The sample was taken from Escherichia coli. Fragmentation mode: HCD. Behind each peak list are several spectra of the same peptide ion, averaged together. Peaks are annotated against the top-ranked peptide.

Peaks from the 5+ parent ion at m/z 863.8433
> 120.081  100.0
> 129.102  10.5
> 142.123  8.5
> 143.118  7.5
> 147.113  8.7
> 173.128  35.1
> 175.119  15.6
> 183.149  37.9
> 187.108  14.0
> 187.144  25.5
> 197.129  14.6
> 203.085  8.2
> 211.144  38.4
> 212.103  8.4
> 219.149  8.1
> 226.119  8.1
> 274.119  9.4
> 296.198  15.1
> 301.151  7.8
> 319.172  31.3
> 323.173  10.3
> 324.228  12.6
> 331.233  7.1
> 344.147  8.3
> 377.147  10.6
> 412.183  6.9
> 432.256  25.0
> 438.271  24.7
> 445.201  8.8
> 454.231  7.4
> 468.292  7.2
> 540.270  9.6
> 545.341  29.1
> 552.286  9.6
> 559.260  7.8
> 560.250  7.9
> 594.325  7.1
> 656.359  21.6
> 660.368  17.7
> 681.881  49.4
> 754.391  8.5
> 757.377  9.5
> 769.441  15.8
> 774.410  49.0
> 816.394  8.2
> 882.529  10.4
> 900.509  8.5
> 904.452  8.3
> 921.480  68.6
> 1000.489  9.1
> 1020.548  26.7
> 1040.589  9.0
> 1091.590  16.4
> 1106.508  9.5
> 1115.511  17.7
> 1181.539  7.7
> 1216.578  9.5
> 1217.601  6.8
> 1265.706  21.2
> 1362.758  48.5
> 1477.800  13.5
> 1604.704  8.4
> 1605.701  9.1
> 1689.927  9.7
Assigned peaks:
y1 +K	147.113
y3 +AI	331.233
y4 +H	468.292
y6 +GM	656.359
y7 +L	769.441
y8 +I	882.529
y10 +SA	1040.589
y12 +PQ	1265.706
y13 +P	1362.758
y13^2	681.881
y14 +N(+0.98)	1477.800
y1-H2O	129.102
b2-H2O	197.129
b3-H2O	296.198
b5-H2O	540.270
b7-H2O	754.391
a2	187.144
internal PPQ	323.173
internal PII	324.228
internal VED	344.147
internal GGN(+0.98)F	377.147
internal PPQSAI	594.325
F immonium	120.081
Hits:
#1 LTVEDLTGGN(+0.98)FTITN(+0.98)GGVFGSLMSTPIIN(+0.98)PPQSAILGMHAIK (60%)